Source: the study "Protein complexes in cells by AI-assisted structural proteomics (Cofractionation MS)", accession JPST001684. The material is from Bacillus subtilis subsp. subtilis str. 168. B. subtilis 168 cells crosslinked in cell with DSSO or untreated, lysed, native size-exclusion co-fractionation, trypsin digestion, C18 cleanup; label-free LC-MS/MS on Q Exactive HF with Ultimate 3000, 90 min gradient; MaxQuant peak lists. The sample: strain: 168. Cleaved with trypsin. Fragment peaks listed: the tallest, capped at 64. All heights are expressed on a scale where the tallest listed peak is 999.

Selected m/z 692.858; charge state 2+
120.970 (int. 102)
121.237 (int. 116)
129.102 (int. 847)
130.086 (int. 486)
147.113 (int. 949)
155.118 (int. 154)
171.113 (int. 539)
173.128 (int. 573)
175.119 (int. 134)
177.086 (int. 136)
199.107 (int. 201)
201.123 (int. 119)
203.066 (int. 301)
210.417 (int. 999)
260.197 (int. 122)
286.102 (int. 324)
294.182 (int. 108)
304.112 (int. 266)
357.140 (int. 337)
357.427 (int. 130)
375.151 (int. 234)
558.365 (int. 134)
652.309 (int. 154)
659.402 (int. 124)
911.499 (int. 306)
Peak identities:
147.11,y1
260.20,y2
558.37,y6
659.40,y7
911.50,y9
203.07,b2
304.11,b3
375.15,b4
129.10,y1-H2O
130.09,y1-NH3
286.10,b3-H2O
357.14,b4-H2O
171.11,internal AV
Match: SDTAVDHTGLGAIK, uncertain, 50%; SDTAVDHTGIGAIK, uncertain, 50%
The I/L forms fit the peaks equally well.
Precursor neutral mass: 1383.701 Da